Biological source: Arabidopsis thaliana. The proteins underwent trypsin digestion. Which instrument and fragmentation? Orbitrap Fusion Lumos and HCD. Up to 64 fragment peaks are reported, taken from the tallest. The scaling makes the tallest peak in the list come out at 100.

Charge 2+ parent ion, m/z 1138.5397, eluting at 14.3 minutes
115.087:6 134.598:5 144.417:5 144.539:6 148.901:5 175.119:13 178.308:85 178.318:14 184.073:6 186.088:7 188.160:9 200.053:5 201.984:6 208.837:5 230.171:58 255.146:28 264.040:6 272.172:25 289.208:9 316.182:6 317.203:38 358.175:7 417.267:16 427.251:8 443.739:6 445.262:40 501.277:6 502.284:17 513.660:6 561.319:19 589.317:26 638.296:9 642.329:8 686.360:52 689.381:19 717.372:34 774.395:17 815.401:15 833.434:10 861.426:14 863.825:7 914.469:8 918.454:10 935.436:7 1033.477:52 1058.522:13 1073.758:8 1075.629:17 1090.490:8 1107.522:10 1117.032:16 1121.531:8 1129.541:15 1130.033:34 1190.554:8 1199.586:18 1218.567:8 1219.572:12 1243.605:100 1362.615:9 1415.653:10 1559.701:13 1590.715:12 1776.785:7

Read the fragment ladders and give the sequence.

Neutral precursor mass: 2275.065 Da, from m/z 1138.5397 at charge 2+.

y series (read from the C-terminus; start 19.018, water plus a proton):
y1 175.119: +156.101 = R
y2 272.172: +97.053 = P
y4 501.277: +229.105 = a gap that may be Q + T (this step gives no order)
y6 686.360: +185.083 = a gap that may be A + N, or G + Q (this step gives no order)
y7 815.401: +129.041 = E
y8 914.469: +99.068 = V
y10 1058.522: +144.053 = a gap that may be G + S (this step gives no order)
y12 1243.605: +185.083 = a gap that may be A + N, or G + Q (this step gives no order)
y14 1415.653: +172.048 = a gap that may be D + G (this step gives no order)
y16 1559.701: +144.048 = a gap that may be G + S (this step gives no order)
Subtracting the last y ion from MH+: 716.37 = an unassigned stretch

We read the b series from the N-terminus, starting from a proton (1.007):
b1 317.203: +316.196 = S with the terminal +229.16
b2 445.262: +128.059 = Q
b3 502.284: +57.022 = G
b4 589.317: +87.033 = S
b5 717.372: +128.055 = Q
b6 774.395: +57.023 = G
b7 861.426: +87.031 = S
b8 918.454: +57.028 = G
b9 1033.477: +115.023 = D
b10 1090.490: +57.013 = G
b11 1218.567: +128.077 = Q
b13 1362.615: +144.048 = a gap that may be G + S (this step gives no order)
b15 1590.715: +228.100 = a gap that may be D + L/I, or E + V, or M + P, or N + N (this step gives no order)

What the steps support is (tmt)-SQGSQGSGDGQ<144.048>VE<185.083><229.105>PR; they leave the rest open.

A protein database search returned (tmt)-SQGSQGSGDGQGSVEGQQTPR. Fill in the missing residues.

- GS: calculated 144.053, observed 144.048
- GQ: calculated 185.080, observed 185.083
- QT: calculated 229.106, observed 229.105
Whole peptide: calculated 2275.063 Da, measured 2275.065.

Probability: 0.99
Peak labels: 1243.605 is y12, 230.171 is cleaved tag, 686.360 is y6, 1033.477 is b9, 445.262 is b2, 317.203 is b1, 717.372 is b5, 1130.033 is p-NH3++, 255.146 is y2-NH3, 589.317 is b4, 272.172 is y2, 561.319 is a4, 689.381 is a5, 774.395 is b6, 502.284 is b3, 417.267 is a2, 1129.541 is p-H2O++, 815.401 is y7, 861.426 is b7, 1559.701 is y16, 1058.522 is y10, 175.119 is y1, 1219.572 is b11 M+1, 1590.715 is b15, 1415.653 is y14, 833.434 is a7, 918.454 is b8, 1362.615 is b13, 289.208 is a1, 1218.567 is b11, 914.469 is y8, 1090.490 is b10, 1190.554 is a11, 427.251 is b2-H2O, 358.175 is internal QQT, 186.088 is internal QG, 501.277 is y4